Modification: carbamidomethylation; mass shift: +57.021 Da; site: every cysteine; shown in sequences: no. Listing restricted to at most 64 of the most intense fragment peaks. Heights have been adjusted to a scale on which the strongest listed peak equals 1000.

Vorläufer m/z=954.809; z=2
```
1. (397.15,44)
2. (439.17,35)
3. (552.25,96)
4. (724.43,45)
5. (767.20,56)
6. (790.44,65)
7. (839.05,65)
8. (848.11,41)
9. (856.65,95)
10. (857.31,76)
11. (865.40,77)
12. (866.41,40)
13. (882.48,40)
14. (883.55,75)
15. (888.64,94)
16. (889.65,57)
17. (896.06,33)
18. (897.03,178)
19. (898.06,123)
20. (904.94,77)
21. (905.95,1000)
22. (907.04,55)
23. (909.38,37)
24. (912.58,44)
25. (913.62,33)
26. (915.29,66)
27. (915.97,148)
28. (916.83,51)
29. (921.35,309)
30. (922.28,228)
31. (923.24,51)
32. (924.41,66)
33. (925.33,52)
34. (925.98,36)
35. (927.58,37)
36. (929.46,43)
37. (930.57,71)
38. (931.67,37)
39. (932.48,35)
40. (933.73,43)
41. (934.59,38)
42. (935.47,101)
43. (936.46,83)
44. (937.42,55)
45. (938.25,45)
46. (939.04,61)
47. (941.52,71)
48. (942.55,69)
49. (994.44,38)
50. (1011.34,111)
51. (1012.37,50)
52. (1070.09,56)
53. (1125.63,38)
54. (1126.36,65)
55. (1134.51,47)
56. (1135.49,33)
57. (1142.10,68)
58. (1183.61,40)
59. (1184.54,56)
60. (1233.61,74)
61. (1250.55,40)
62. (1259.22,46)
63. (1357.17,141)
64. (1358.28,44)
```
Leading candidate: YFQISQDEDGS[Phospho]ES[Phospho]ED
Confidence in the match: almost certain, 99%
Also possible: none found
Mods: phosphorylation on S11 and phosphorylation on S13 | Matched intensity: 34% | Cleavages seen: 5 of 14 | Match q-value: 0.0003 | Source protein: Ribosomal protein eL22-like 1 (Rpl22l1, Q9D7S7) | Species: Mus musculus | Observed mass: 1907.603 Da
Explained peaks:
| m/z | ion |
|---|---|
| 439.17 | b3 |
| 552.25 | b4 |
| 767.20 | b6 |
| 898.06 | y7 |
| 905.95 | parent-H3PO4^2 |
| 1011.34 | b8 |
| 1012.37 | b8 M+1 |
| 1126.36 | b9 |
| 1142.10 | y9 |
| 1259.22 | y11-H3PO4 |
| 1357.17 | y11 |
| 1358.28 | y11 M+1 |

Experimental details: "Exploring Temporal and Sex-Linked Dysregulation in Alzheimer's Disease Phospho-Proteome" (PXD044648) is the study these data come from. Sample species: Mus musculus. Sample conditions: material: hippocampus; time: 9 months of age; extract: TiO2-enriched phosphopeptides. Protease for the digest: trypsin. Peptides were fragmented with CID and the spectra were recorded on LTQ Orbitrap Elite. Low-resolution MS/MS; allow 0.5 m/z on fragment masses.